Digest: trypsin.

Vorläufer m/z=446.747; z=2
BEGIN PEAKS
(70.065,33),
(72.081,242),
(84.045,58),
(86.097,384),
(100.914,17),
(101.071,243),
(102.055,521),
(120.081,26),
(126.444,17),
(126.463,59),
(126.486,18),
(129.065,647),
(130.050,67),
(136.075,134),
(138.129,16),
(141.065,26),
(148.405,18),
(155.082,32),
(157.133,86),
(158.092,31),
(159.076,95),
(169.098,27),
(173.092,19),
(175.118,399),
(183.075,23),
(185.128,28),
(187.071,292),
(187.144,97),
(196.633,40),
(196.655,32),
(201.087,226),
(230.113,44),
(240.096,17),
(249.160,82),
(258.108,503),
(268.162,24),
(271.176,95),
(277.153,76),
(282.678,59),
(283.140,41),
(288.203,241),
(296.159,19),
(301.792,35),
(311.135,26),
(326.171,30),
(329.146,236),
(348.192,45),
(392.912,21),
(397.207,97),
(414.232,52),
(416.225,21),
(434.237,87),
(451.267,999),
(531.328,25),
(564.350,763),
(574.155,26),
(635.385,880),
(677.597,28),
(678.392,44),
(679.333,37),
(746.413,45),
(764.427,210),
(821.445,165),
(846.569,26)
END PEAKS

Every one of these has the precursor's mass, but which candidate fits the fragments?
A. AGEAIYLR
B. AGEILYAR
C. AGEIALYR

A, AGEAIYLR. Matching the b and y ions to the spectrum gives 11 for A, 6 for B and 7 for C.

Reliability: 99%
What each peak is:
- 84.05: Imm-E-H2O
- 86.10: Imm-L/I
- 101.07: a2
- 102.06: Imm-E
- 129.07: b2
- 136.08: Imm-Y
- 157.13: int. AI-CO
- 158.09: y1-NH3
- 159.08: int. GE-CO
- 173.09: int. EA-CO
- 175.12: y1
- 183.08: int. EA-H2O
- 185.13: int. AI
- 187.07: int. GE
- 201.09: int. EA
- 230.11: a3
- 240.10: b3-H2O
- 249.16: int. IY-CO
- 258.11: b3
- 271.18: y2-NH3
- 277.15: int. IY
- 282.68: y4 2+
- 288.20: y2
- 311.14: b4-H2O
- 329.15: b4
- 348.19: int. AIY
- 434.24: y3-NH3
- 451.27: y3
- 564.35: y4
- 635.39: y5
- 746.41: y6-H2O
- 764.43: y6
- 821.45: y7